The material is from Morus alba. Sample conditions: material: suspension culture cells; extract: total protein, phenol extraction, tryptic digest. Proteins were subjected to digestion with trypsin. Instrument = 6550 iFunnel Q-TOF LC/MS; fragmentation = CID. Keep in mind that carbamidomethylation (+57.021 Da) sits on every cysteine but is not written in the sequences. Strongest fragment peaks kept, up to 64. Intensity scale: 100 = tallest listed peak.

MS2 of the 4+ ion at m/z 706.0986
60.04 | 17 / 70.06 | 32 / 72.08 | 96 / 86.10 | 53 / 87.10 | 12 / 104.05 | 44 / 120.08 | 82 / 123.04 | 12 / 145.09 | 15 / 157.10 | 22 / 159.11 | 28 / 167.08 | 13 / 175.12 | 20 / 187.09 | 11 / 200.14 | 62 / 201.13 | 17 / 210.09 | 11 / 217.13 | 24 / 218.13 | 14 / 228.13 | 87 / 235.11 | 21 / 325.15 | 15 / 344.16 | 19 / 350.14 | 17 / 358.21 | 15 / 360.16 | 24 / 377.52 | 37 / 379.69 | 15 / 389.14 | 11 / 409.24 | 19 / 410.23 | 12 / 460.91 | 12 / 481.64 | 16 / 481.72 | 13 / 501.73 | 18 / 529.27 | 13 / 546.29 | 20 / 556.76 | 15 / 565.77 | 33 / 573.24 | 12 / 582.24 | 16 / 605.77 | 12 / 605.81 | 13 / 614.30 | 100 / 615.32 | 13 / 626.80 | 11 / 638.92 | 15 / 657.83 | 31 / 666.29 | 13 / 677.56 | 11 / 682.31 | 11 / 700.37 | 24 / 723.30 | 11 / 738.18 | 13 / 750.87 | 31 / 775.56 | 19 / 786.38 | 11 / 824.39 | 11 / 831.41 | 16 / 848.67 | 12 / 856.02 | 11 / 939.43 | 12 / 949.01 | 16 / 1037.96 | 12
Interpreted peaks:
immonium P: 70.06
immonium V: 72.08
immonium L/I: 86.10
immonium L/I isotope: 87.10
immonium M: 104.05
immonium F: 120.08
y(1)+: 175.12
a(2)+: 200.14
b(2)+: 228.13
internal FS: 235.11
b(3)-H2O+: 325.15
internal PFL: 358.21
internal DPF: 360.16
y(10)+++: 377.52
y(6)++: 379.69
y(3)+: 409.24
y(8)++: 481.72
y(4)-NH3+: 529.27
y(4)+: 546.29
y(10)-H2O++: 556.76
y(10)++: 565.77
y(11)++: 614.30
y(12)++: 657.83
b(6)+: 700.37
y(14)++: 750.87
b(7)+: 831.41
y(17)++: 939.43
Best candidate: NLDPFLMLDDFSVSPPAGFPDHPHR - high, 90%
Formula: C129H185N33O37S
Theoretical neutral mass: 2820.3330 Da
Error: +11.4 ppm
Bond coverage: 13 of 24
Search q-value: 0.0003
Protein: Pirin-like protein (L484_021745, W9RWF5)
Residues: 44-68
Neutral mass: 2820.365 Da